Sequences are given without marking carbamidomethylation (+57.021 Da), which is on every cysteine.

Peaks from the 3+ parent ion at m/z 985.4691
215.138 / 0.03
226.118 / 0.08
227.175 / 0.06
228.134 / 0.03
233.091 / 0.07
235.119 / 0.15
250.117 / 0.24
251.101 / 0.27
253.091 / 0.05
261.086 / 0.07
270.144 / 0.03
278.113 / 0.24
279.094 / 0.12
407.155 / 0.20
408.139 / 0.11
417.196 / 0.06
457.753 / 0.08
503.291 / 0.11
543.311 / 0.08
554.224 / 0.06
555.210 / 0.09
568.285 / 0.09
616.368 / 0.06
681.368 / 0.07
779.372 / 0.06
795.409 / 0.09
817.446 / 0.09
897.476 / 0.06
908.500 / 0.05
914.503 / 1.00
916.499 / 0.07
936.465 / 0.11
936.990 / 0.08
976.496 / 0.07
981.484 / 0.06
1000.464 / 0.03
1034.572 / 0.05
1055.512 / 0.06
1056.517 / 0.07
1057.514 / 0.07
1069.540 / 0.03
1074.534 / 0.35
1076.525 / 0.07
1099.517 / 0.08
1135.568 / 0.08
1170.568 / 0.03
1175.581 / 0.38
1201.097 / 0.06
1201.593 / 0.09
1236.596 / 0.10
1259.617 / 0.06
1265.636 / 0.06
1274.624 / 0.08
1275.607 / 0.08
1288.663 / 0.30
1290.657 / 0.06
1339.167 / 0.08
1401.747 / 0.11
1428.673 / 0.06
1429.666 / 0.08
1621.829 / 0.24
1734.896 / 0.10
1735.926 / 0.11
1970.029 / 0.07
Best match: NYEFMWN[Deamidated]PHLGYILTCPSNLGTGLR 0.75; something else 0.25
Neutral mass: 2953.385 Da
Peaks accounted for:
- internal-LT, 215.14
- internal-IL, 227.18
- internal-NL, 228.13
- internal-PH, 235.12
- a2, 250.12
- b2-NH3, 261.09
- b2, 278.11
- b3, 407.16
- y9^2, 457.75
- y5, 503.29
- b4, 554.22
- internal-PHLGY, 568.29
- internal-PHLGYI, 681.37
- y8, 817.45
- y9-NH3, 897.48
- y9, 914.50
- y18-NH3^2, 976.50
- y10-H2O, 1056.52
- y10-NH3, 1057.51
- y10, 1074.53
- y20^2, 1135.57
- y11, 1175.58
- y21^2, 1201.10
- y21^2 isotope, 1201.59
- y22^2, 1274.62
- y12, 1288.66
- y13, 1401.75
- y15, 1621.83

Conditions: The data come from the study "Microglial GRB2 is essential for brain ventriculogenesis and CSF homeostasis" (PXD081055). Derived from Mus musculus. Sample conditions: material: whole brain; genotype: wild type (Grb2 fl/fl control). Digested with trypsin. Recorded with HCD fragmentation (instrument: Q Exactive Plus).